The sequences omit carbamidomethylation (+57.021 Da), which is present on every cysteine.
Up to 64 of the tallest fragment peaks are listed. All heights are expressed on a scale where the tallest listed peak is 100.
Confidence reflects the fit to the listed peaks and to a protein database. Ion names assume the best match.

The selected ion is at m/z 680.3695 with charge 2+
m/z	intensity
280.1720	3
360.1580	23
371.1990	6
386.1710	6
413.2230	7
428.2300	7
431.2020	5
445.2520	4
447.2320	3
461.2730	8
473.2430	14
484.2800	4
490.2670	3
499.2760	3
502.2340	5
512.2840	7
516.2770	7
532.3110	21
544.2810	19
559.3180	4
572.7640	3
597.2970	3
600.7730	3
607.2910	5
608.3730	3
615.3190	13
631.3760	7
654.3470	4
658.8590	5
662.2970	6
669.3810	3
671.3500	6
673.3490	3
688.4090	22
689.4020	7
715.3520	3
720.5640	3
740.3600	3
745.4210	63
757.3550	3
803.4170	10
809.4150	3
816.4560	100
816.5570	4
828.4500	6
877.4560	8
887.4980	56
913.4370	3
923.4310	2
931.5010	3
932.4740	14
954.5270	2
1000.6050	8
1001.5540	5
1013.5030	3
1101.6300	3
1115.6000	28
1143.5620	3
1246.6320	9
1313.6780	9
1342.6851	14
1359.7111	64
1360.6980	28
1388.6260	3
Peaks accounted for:
m/z 461.2730: y5
m/z 532.3110: y6
m/z 631.3760: y7
m/z 688.4090: y8
m/z 745.4210: y9
m/z 816.4560: y10
m/z 887.4980: y11
m/z 1115.6000: y13
m/z 1246.6320: y14
m/z 360.1580: b3
m/z 473.2430: b4
m/z 544.2810: b5
m/z 615.3190: b6
m/z 1013.5030: b12
m/z 597.2970: b6-H2O
Top candidate: LMDLAAGGVAGGISK
P(correct): 99%
Also possible: none
Modified residues: none
Chemical formula: C58H102N16O19S
Error: +1.2 ppm
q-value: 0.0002
Precursor neutral mass: 1358.724 Da
Termini: one end was not made by the enzyme

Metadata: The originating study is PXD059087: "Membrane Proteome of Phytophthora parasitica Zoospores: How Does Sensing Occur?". Taxon: Phytophthora nicotianae. Recorded for this sample: material: zoospore cell body membrane fraction; time: zoospore stage; medium: V8 liquid medium, then 2% water agar for 7 days, zoospores released in water; extract: membrane-enriched (Mem-PER), SDS-PAGE gel band in-gel tryptic digest. Protein cleavage by trypsin. The instrument in this experiment was timsTOF Pro.